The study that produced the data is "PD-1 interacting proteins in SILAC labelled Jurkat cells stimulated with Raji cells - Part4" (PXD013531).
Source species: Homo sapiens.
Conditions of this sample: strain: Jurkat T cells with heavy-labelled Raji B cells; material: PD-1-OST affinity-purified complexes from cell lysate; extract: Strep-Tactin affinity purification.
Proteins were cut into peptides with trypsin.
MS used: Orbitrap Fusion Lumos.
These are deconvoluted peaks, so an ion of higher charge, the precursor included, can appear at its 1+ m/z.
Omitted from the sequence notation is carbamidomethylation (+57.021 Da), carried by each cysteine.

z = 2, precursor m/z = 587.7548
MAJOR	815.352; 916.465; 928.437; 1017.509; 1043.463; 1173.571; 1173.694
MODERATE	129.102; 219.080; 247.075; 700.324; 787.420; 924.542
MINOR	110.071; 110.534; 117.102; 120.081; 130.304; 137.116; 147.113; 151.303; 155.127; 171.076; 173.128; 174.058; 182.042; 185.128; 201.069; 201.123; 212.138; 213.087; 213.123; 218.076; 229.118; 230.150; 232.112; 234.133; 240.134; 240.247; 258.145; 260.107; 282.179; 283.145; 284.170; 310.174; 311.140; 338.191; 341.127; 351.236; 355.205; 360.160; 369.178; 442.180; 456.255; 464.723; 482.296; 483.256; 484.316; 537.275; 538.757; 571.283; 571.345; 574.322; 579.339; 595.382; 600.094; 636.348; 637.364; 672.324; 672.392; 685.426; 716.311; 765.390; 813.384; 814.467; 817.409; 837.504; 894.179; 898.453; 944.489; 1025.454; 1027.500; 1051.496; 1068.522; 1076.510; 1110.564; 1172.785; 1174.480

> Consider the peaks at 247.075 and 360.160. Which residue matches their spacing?
Gap: 113.085 | Match: leucine or isoleucine (L/I) | Residue mass: 113.084

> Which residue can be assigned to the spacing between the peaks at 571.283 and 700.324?
They sit 129.041 apart, and that matches glutamate (E) (residue mass 129.043).

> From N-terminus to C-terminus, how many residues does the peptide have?
It has 10 residues.

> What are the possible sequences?
* MDLDEDTAEK[Label:13C(6)15N(2)], 99%

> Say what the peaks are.
155.13: y1
284.17: y2
355.21: y3
456.26: y4
571.28: y5
700.32: y6
815.35: y7
928.44: y8
464.72: y8++
1043.46: y9
247.08: b2
360.16: b3
137.12: y1-H2O
1025.45: y9-H2O
219.08: a2

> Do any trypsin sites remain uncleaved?
Zero missed sites.

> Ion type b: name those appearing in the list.
b2 and b3.

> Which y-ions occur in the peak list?
y1, y2, y3, y4, y5, y6, y7, y8 and y9.

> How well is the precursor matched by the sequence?
The theoretical m/z is 587.7548, which gives an error of 0.0 ppm.